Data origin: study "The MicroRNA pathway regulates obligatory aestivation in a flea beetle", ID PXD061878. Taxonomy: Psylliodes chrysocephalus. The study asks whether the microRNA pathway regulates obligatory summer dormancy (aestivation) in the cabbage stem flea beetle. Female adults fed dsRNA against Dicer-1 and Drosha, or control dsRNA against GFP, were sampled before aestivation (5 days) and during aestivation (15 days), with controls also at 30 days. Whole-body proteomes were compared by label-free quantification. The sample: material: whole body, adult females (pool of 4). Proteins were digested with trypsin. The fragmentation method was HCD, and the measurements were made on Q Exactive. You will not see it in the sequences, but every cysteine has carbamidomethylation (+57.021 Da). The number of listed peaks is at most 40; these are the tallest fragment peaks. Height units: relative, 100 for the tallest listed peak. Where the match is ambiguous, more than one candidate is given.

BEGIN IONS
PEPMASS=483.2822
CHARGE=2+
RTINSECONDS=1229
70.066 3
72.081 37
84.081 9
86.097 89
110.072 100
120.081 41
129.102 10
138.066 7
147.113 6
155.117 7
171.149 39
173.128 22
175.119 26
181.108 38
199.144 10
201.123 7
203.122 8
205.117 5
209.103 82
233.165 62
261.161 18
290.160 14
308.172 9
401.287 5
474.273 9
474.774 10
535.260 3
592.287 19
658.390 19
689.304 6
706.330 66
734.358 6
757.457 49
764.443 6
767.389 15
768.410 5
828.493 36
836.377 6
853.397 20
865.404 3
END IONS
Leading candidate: HAVQELLR (confident, 99%)
Elemental formula: C42H72N14O12
Intensity explained: 56%
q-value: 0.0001
Precursor neutral mass: 964.550 Da
Order not fixed by the main ion series: Q4-E5
What each peak is: 110.072 -> imm H, 86.097 -> imm L/I, 209.103 -> b2, 757.457 -> y6, 181.108 -> a2, 72.081 -> imm V, 828.493 -> y7, 175.119 -> y1, 658.390 -> y5, 290.160 -> b3-H2O, 474.774 -> p-H2O++ iso1, 474.273 -> p-H2O++, 308.172 -> b3, 401.287 -> y3